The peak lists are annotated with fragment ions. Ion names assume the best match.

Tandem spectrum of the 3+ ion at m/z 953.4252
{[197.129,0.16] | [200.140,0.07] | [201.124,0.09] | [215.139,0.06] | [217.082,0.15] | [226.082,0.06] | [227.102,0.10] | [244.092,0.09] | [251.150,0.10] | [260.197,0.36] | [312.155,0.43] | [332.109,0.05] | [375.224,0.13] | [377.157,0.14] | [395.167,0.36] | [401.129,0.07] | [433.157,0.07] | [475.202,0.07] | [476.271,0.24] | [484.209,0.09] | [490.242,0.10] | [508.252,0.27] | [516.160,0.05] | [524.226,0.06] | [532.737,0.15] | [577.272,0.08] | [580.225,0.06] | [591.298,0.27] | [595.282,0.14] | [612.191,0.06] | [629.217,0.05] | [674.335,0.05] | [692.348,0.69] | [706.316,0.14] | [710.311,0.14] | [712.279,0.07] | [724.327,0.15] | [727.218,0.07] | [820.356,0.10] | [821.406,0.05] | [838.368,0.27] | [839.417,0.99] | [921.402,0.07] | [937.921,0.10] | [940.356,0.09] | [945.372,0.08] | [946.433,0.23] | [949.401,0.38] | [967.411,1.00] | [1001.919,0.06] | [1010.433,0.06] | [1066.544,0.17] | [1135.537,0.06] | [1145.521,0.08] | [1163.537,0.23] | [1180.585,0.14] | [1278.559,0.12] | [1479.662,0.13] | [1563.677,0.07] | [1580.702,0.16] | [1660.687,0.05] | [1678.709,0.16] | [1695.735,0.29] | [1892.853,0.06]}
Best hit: no reliable match
Measured neutral mass: 2857.254 Da

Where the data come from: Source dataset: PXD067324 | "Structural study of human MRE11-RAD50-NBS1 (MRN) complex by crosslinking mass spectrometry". The sample material stems from Homo sapiens. Experimental condition: material: purified recombinant MRN complex with ATM and DNA; strain: Expi293F (expression host); treatment: BS3 crosslinking with 80 bp dsDNA, ATP and ATM; extract: in-gel trypsin digest. The digesting enzyme was trypsin. Spectra were acquired on Orbitrap Exploris 480. The peak lists were processed by MaxQuant, which moves fragments of known charge to their 1+ m/z.